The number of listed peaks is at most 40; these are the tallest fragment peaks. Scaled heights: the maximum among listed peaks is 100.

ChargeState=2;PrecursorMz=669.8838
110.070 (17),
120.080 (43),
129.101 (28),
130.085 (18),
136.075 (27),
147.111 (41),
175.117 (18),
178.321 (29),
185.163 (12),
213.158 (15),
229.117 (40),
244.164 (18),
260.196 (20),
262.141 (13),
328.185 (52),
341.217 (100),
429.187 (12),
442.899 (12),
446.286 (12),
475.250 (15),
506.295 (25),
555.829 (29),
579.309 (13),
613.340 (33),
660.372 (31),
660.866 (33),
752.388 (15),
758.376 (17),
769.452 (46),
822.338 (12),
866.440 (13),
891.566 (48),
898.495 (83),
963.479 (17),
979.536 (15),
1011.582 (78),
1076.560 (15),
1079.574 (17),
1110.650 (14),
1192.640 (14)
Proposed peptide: LDVLETSHALLK (confidence 99%)
Modifications: none
Chemical formula: C60H103N15O19
Error: -1.8 ppm
Explained intensity: 52%
Cleavages seen: 7 of 11
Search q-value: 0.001
Observed mass: 1337.753 Da
Order not shown by the fragments: T6-L10
Peak annotations: 898.495 (y8+), 1011.582 (y9+), 328.185 (b3+), 769.452 (y7+), 147.111 (y1+), 229.117 (b2+), 613.340 (y11++), 555.829 (y10++), 129.101 (y1-H2O+), 506.295 (y9++), 260.196 (y2+), 130.085 (y1-NH3+), 110.070 (immonium H), 1079.574 (b10+), 213.158 (int. VL), 1110.650 (y10+), 1192.640 (b11+), 185.163 (int. VL-CO)

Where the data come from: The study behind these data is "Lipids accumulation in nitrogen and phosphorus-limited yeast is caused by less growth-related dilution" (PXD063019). Species in the dataset: Yarrowia lipolytica and Rhodotorula toruloides. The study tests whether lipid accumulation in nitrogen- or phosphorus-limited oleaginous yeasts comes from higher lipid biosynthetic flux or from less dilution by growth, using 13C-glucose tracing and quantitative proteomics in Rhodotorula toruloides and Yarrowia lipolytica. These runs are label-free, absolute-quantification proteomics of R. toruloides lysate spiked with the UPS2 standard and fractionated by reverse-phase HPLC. Recorded for this sample: strain: IFO0880; material: cells; method: label-free data-dependent acquisition, Orbitrap Fusion Lumos. Protease used: trypsin. The technique used to fragment the peptides was HCD.